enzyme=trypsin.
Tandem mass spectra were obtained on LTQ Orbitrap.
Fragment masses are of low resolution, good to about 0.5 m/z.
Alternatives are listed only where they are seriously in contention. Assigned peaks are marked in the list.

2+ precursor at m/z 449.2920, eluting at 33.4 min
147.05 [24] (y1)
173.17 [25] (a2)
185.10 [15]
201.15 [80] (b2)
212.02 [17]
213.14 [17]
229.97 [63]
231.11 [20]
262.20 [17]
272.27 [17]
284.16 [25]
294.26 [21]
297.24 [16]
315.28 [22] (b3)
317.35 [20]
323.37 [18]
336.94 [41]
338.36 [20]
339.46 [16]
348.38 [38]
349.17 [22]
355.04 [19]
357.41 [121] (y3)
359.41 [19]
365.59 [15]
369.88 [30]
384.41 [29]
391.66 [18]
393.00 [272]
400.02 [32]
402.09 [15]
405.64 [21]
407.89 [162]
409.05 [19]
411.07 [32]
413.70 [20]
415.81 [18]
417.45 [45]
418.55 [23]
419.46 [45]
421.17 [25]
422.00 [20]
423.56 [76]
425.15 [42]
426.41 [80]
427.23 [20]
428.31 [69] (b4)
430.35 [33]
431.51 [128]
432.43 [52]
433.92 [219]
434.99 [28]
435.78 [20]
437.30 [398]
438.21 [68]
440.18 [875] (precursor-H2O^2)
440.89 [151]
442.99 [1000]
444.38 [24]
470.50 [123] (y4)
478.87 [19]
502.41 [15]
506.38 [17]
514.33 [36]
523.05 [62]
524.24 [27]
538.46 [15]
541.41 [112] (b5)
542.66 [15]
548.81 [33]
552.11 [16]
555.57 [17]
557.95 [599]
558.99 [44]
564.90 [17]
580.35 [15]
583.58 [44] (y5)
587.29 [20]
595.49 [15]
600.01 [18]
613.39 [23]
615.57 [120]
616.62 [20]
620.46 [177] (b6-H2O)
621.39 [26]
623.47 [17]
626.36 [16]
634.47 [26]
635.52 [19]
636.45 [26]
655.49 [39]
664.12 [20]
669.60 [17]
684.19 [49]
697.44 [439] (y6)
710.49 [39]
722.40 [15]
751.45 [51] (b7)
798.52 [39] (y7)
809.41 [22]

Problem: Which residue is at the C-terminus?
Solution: K, that is, lysine.

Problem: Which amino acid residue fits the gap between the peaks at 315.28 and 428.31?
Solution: Gap: 113.03 | Match: leucine or isoleucine (L/I) | Residue mass: 113.08

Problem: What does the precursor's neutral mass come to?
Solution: 896.569 Da, where the mass equals 2 times (m/z − 1.00728).

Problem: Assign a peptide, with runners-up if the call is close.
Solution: VTNIIPLK
Estimated confidence: very high, 99%
Other candidates: -

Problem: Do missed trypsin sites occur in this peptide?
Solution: It has none.

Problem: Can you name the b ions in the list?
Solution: b2, b3, b4, b5 and b7.

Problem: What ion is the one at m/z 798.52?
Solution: It is y7 at m/z 798.52: the last 7 residues (TNIIPLK), charge 1+.